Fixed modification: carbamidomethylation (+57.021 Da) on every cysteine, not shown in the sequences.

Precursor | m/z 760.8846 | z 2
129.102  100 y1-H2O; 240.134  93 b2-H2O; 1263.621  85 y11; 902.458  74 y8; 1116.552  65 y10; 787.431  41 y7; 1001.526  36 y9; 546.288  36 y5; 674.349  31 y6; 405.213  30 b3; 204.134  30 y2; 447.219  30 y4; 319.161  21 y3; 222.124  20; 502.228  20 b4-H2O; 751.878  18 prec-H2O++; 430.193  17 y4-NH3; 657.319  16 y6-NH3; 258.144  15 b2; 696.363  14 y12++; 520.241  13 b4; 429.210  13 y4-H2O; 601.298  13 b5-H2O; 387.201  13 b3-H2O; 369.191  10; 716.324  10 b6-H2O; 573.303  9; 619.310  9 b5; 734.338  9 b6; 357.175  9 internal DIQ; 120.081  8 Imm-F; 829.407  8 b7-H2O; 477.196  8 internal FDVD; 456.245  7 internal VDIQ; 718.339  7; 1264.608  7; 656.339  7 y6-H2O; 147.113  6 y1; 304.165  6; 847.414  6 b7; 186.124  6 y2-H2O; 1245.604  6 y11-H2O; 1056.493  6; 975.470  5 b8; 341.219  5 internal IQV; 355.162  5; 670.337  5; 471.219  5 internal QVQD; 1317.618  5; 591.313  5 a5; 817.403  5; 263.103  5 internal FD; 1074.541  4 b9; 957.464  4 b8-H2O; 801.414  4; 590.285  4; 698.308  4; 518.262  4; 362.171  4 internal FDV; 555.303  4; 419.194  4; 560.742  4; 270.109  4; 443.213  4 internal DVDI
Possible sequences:
#1 EKFDVDIQVQDGK 0.99
PTMs: none; Share of listed intensity explained: 89%; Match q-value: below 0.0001; Residues the ladder does not order: none

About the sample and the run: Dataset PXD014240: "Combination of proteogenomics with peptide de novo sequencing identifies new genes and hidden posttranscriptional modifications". The sample was taken from Sordaria macrospora. Protease for the digest: trypsin.